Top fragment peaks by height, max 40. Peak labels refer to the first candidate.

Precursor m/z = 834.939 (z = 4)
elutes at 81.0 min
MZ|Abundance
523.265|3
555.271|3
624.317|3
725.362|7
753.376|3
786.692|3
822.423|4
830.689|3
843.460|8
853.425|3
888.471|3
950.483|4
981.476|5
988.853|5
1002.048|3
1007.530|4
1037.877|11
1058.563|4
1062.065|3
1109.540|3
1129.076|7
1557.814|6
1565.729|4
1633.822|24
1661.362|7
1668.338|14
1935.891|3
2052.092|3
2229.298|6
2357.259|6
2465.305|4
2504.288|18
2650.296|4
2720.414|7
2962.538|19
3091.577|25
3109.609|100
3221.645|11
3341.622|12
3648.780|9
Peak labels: y5+ = 523.265, y6+ +T = 624.317, y7+ +T = 725.362, y8+ +Q = 853.425, y9+ +Q = 981.476, y10+ +Q = 1109.540, y10++ = 555.271, y18++ = 1062.065, y23+ = 2720.414, y24+++ +E = 950.483, y25+ +L = 2962.538, y26+ +F = 3109.609, b13+ = 1557.814, b14++ +K = 843.460, y14-H2O+ = 1633.822, y26-H2O+ = 3091.577, parent-NH3++++ = 830.689
Peptide: VQFLEQQNKVLETKW(ox)NLLQQQTTTTSSK
Confidence in the match: 35%
Other contenders: something else (65%)

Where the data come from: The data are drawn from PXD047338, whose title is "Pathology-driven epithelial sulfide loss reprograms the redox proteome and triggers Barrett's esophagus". The sample comes from Homo sapiens. Proteolytic enzyme: trypsin. Mass spectrometer used: timsTOF Pro 2.